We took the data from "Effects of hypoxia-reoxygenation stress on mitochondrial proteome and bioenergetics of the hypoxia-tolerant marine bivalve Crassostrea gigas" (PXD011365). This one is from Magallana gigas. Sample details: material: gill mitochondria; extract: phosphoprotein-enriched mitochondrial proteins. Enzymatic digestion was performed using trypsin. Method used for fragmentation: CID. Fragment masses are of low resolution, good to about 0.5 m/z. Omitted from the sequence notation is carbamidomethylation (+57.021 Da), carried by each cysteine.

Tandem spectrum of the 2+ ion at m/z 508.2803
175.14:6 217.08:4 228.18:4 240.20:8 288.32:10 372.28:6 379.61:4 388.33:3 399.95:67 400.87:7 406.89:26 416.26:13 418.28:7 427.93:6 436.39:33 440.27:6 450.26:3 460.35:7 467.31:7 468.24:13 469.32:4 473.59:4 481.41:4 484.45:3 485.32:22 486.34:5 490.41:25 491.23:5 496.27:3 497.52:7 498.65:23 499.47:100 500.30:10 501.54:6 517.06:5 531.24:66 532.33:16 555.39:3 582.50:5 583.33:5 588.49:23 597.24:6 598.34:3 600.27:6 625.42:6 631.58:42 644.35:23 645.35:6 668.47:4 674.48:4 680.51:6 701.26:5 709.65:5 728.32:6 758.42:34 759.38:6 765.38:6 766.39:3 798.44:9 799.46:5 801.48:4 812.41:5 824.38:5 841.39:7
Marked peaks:
mz,ion
175.14,y1
240.20,b3-H2O
288.32,y2
372.28,b4
416.26,y3
436.39,y7 2+
467.31,b5-H2O
468.24,b5-NH3
469.32,b5-NH3 isotope
485.32,b5
486.34,b5 isotope
499.47,p-H2O 2+
531.24,y4
532.33,y4 isotope
583.33,b6-NH3
600.27,b6
644.35,y5
645.35,y5 isotope
728.32,b7
758.42,y6
759.38,y6 isotope
824.38,b8-NH3
841.39,b8
Call: GSLNLDQLR - 99%
PTMs: none | Theoretical neutral mass: 1014.5458 Da | Precursor error: +0.2 ppm | Share of listed intensity explained: 52% | Bonds covered: 7 of 8 | Neutral mass: 1014.546 Da